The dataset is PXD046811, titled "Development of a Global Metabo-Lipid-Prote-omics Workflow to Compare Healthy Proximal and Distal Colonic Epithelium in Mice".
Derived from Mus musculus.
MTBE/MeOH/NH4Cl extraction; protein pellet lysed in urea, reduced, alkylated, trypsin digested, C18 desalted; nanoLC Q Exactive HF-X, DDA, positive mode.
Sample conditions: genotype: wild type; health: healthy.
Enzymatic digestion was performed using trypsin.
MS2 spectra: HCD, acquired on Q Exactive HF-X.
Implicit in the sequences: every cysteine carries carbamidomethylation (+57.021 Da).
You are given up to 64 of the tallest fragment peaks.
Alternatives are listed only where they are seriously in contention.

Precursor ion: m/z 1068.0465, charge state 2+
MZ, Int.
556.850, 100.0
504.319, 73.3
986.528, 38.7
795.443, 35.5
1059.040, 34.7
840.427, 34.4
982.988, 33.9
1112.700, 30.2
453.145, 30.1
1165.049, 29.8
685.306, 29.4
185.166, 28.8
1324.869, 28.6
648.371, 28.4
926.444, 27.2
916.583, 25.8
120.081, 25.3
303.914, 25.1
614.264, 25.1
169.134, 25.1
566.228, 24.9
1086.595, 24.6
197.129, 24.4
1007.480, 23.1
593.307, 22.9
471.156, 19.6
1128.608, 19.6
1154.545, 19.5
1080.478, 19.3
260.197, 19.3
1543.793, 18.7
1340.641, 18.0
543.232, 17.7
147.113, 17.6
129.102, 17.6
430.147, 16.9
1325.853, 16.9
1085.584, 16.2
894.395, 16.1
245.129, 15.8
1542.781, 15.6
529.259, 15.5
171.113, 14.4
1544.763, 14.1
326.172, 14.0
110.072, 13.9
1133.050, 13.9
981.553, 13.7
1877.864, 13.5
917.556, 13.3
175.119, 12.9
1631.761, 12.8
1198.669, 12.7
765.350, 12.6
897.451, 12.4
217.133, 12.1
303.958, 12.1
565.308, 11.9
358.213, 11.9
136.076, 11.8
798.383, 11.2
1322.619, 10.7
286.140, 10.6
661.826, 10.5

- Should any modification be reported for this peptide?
  The answer is no.

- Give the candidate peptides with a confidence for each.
  AVIGDHGDEIFSVFGSPFLK
Match confidence: 99%
Lower-ranked matches: none found

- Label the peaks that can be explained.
  147.113 [y1]; 260.197 [y2]; 504.319 [y4]; 648.371 [y6]; 795.443 [y7]; 981.553 [y9]; 1128.608 [y10]; 1542.781 [y14]; 840.427 [y15++]; 926.444 [y17++]; 982.988 [y18++]; 171.113 [b2]; 593.307 [b6]; 765.350 [b8]; 894.395 [b9]; 1007.480 [b10]; 1154.545 [b11]; 1340.641 [b13]; 1631.761 [b16]; 129.102 [y1-H2O]; 1322.619 [b13-H2O]; 661.826 [b13-H2O++]; 565.308 [a6]; 1059.040 [precursor-H2O++]; 217.133 [int(PF-CO)]; 245.129 [int(PF)]; 286.140 [int(IGD)]; 358.213 [int(PFL)]; 110.072 [immonium H]; 120.081 [immonium F]; 1543.793 [y14 M+1]

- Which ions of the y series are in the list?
  y1, y2, y4, y6, y7, y9, y10, y14, y15, y17 and y18.

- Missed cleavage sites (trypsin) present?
  None present.

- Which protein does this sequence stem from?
  Carboxylesterase 1D (Ces1d, Q8VCT4), residues 461 to 480.